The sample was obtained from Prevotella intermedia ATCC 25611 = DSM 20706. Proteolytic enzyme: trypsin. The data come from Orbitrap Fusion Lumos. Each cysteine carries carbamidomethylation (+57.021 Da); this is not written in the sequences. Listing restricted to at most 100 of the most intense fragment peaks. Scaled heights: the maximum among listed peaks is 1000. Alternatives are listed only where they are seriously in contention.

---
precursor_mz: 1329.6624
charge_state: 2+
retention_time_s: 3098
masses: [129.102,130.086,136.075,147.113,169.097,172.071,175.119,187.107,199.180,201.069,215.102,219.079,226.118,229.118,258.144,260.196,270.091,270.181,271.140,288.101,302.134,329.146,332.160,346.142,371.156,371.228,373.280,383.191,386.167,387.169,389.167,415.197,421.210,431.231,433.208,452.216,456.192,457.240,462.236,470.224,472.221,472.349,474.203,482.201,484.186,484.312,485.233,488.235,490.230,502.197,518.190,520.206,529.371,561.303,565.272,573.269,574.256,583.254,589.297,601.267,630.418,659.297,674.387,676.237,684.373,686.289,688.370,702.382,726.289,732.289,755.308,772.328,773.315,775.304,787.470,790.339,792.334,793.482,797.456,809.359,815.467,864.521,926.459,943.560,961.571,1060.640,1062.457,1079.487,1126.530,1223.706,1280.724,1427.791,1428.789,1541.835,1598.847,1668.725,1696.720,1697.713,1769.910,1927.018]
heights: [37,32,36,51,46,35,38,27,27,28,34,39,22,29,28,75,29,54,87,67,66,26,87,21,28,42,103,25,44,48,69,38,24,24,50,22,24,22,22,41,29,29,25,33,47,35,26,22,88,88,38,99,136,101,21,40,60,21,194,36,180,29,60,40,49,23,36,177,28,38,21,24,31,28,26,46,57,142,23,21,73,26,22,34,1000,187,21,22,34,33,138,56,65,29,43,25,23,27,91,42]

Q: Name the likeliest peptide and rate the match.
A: MSSVDVNGVGNGNFGYVPAYTGVLLK - 99%

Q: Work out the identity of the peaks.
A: 129.102 [y1-18], 130.086 [y1-17], 136.075 [imm(Y)], 147.113 [y1], 169.097 [PA internal], 172.071 [NG internal], 187.107 [SV internal], 201.069 [b2-18], 215.102 [VD internal], 219.079 [b2], 258.144 [TGV internal], 260.196 [y2], 270.181 [GVL internal], 271.140 [VNG internal], 288.101 [b3-18], 302.134 [SVD internal], 329.146 [DVN internal], 332.160 [PAY internal], 371.228 [TGVL internal], 373.280 [y3], 386.167 [DVNG internal], 387.169 [b4-18], 389.167 [SSVD internal], 421.210 [YTGV internal], 431.231 [YVPA internal], 433.208 [PAYT internal], 472.349 [y4], 482.201 [NFGY internal], 490.230 [PAYTG internal], 502.197 [b5-18], 520.206 [b5], 529.371 [y5], 589.297 [PAYTGV internal], 601.267 [b6-18], 630.418 [y6], 772.328 [b8-18], 773.315 [b8-17], 790.339 [b8], 793.482 [y7], 864.521 [y8], 943.560 [y9-18], 961.571 [y9], 1060.640 [y10], 1223.706 [y11], 1280.724 [y12], 1427.791 [y13], 1428.789 [y13 13C], 1541.835 [y14], 1598.847 [y15], 1769.910 [y17]

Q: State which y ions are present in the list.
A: y1, y2, y3, y4, y5, y6, y7, y8, y9, y10, y11, y12, y13, y14, y15 and y17.